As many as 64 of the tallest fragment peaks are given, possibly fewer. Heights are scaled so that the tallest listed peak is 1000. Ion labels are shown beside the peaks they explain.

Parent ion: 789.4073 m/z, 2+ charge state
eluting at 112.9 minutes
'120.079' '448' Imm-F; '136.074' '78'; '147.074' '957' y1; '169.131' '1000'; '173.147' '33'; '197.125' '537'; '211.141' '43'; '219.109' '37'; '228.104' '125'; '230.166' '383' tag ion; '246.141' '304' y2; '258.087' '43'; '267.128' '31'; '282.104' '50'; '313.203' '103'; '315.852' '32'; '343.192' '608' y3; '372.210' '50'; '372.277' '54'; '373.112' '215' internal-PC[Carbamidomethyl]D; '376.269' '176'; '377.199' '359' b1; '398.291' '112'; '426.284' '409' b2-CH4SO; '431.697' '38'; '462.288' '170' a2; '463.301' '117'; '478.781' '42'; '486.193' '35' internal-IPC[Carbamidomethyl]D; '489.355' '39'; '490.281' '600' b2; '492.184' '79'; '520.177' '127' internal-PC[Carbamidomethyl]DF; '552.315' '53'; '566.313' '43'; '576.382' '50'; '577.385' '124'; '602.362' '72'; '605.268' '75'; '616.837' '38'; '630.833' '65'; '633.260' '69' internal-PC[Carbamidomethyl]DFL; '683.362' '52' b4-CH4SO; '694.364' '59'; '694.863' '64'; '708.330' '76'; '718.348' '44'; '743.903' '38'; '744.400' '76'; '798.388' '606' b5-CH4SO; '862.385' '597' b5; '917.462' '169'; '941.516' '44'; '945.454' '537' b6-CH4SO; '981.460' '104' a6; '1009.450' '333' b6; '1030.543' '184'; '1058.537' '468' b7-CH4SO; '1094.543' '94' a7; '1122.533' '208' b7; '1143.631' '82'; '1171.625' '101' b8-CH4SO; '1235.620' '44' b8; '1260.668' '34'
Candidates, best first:
1. [TMT6plex]-M[Oxidation]IPC[Carbamidomethyl]DFLIPVQ: very high, 99%
Modified residues: a TMT 6/10/11-plex tag on the N-terminus, oxidation on M1 and carbamidomethylation on C4; Chemical formula: C69[13C]4H117N14[15N]O19S2; Theoretical neutral mass: 1576.8196 Da; Precursor mass error: -12.4 ppm; Specificity: one end was not made by the enzyme; Order not shown by the fragments: P3-D5

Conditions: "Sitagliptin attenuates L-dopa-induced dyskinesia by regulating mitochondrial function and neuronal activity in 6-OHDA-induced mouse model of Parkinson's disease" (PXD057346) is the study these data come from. Taxon: Mus musculus. Conditions of this sample: run type: fraction series; material: striatum; mixed conditions: vehicle + L-dopa and sitagliptin + L-dopa; fraction: fraction 05. Enzyme: trypsin. The spectra come from Orbitrap Exploris 240, and fragmentation was by HCD.